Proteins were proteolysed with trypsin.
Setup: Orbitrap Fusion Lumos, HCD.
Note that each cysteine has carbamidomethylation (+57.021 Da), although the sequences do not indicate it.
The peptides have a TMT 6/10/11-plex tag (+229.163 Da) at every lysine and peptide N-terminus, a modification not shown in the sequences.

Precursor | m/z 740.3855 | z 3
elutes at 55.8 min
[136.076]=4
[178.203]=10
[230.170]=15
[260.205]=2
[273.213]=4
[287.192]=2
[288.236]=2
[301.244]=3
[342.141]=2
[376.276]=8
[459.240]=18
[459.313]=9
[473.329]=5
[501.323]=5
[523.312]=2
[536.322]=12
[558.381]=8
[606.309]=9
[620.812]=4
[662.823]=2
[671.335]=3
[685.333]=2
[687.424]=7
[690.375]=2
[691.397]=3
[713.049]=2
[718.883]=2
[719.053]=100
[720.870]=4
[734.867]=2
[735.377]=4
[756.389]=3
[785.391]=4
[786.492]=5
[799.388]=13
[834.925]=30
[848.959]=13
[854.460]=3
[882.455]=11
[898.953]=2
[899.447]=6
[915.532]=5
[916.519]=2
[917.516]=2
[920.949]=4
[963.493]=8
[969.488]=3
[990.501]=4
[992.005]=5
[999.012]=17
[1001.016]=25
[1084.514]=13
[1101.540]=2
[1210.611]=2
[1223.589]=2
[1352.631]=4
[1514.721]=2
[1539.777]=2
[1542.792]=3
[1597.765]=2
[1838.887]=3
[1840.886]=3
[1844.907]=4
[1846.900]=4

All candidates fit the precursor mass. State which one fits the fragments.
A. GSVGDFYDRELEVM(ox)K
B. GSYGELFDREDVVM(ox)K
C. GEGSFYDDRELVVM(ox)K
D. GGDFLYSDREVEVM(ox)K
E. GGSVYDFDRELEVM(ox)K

The answer is D. The number of matched b and y ions is 6 for A, 5 for B, 5 for C, 13 for D and 6 for E.

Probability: 99%
What each peak is: 719.053 parent-CH4SO+++ | 459.240 b3 | 230.170 intact tag | 799.388 b12++ | 1084.514 b8 | 882.455 b6 | 459.313 y2-CH4SO | 606.309 b4 | 376.276 y1 | 558.381 y3-CH4SO | 687.424 y4-CH4SO | 915.532 y6-CH4SO | 786.492 y5-CH4SO | 1352.631 b10-NH3 | 136.076 imm Y | 620.812 b9++ | 969.488 b7 | 854.460 a6 | 685.333 b10++ | 1223.589 b9-NH3 | 734.867 b11++ | 1597.765 b12 | 523.312 y2 | 287.192 b1